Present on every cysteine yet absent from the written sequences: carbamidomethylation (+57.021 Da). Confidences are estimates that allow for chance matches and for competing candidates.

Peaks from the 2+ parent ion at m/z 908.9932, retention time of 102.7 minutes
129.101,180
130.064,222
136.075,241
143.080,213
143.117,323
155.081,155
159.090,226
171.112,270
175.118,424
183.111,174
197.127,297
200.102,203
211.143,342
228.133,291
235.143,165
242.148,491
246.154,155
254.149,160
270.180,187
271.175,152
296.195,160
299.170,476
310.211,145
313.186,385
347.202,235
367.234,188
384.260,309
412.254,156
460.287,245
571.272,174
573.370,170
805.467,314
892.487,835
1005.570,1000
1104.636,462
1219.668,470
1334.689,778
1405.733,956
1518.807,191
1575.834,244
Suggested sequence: AAVGLADDVLSTMLLTAR (prob. 0.99)
Modified residues: none | Matched intensity: 73% | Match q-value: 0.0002 | From protein: Coenzyme A biosynthesis bifunctional protein CoaBC (coaBC, A0A0K2GCB7) | Protein's organism: Nitrospira moscoviensis | Precursor neutral mass: 1815.972 Da | Residues whose order the peaks leave open: T12-M13
Peak labels: 175.118 y1; 246.154 y2; 347.202 y3; 460.287 y4; 573.370 y5; 805.467 y7; 892.487 y8; 1005.570 y9; 1104.636 y10; 1219.668 y11; 1334.689 y12; 1405.733 y13; 1518.807 y14; 1575.834 y15; 143.080 b2; 242.148 b3; 299.170 b4; 412.254 b5; 271.175 a4; 384.260 a5; 143.117 internal-AV-CO; 171.112 internal-AV; 228.133 internal-AVG; 270.180 internal-VGL

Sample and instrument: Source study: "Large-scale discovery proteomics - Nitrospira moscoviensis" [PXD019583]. Species of origin: Nitrospira moscoviensis. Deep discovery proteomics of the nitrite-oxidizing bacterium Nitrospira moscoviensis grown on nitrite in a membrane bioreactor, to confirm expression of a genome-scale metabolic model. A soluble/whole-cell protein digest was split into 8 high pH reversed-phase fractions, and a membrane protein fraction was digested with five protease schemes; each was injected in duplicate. The sample: run type: fraction series; strain: M-1; genome: NZ_CP011801.1; material: cells; medium: NOB mineral salts medium with nitrite; setting: membrane bioreactor, steady state; extract: soluble protein fraction, high pH reversed-phase fractionated; fraction: high pH fraction 7. The digesting enzyme was trypsin. Tandem mass spectra were obtained on Q Exactive.